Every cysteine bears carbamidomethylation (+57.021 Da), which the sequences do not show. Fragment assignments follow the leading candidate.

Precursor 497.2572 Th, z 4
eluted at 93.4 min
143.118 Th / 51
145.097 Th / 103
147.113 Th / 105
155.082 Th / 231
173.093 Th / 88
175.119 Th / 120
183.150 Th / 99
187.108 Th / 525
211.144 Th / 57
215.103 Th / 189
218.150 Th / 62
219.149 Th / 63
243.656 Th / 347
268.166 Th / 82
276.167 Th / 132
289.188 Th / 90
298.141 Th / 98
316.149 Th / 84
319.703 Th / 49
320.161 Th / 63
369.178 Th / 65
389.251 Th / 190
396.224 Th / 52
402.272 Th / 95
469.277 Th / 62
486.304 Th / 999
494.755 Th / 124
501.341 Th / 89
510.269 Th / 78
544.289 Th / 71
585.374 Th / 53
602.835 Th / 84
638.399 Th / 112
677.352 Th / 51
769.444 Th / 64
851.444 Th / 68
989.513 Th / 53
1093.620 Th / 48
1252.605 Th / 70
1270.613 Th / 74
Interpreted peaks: 175.119 y1 | 276.167 y2 | 389.251 y3 | 486.304 y4 | 243.656 y4²⁺ | 585.374 y5 | 989.513 y9 | 677.352 y13²⁺ | 215.103 b2 | 316.149 b3 | 1270.613 b13 | 469.277 y4-NH3 | 298.141 b3-H2O | 369.178 b4-H2O | 1252.605 b13-H2O | 187.108 a2 | 145.097 int. TA-CO | 155.082 int. TA-H2O | 173.093 int. TA | 183.150 int. PL-CO | 211.144 int. PL | 320.161 int. TAF
Peptide: DVTAFVLGGHGDTMVPLTR
Probability correct: 99%
Could also be: none
Precursor error: -2.2 ppm
Explained intensity: 73%
Bond coverage: 10 of 18
Species: Paracoccus denitrificans

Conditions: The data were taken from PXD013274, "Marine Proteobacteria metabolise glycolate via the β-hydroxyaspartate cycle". Sample from Paracoccus denitrificans PD1222. The sample: strain: PD1222; material: cells; time: mid-exponential phase; extract: SDS lysate, tryptic peptides (SP3). Proteins were cut into peptides with trypsin. Analysis was carried out on Q Exactive.